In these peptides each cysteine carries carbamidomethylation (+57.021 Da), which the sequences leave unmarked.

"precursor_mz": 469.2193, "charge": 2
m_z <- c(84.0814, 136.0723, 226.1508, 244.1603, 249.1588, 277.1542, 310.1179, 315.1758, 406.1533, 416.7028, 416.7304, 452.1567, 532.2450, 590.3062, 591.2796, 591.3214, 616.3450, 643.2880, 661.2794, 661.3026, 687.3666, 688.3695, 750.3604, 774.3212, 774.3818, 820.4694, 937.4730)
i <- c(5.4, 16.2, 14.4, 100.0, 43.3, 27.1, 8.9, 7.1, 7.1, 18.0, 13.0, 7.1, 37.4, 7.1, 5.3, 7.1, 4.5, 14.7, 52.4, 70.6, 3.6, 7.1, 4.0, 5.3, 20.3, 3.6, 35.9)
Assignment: YIENNER
Probability correct: 0.95
Not ruled out: none in contention
Modifications: none; Calculated mass: 936.4301 Da; Precursor error: -6.5 ppm; Bond coverage: 3 of 6; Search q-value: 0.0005; Observed mass: 936.424 Da
What each peak is: 661.28 y5 | 249.16 a2 | 532.25 y4 | 277.15 b2 | 774.38 y6 | 643.29 y5-H2O

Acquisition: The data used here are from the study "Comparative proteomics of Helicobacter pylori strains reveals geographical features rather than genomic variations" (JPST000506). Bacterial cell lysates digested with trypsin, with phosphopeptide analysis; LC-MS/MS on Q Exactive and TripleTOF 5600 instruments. Proteolytic enzyme: trypsin.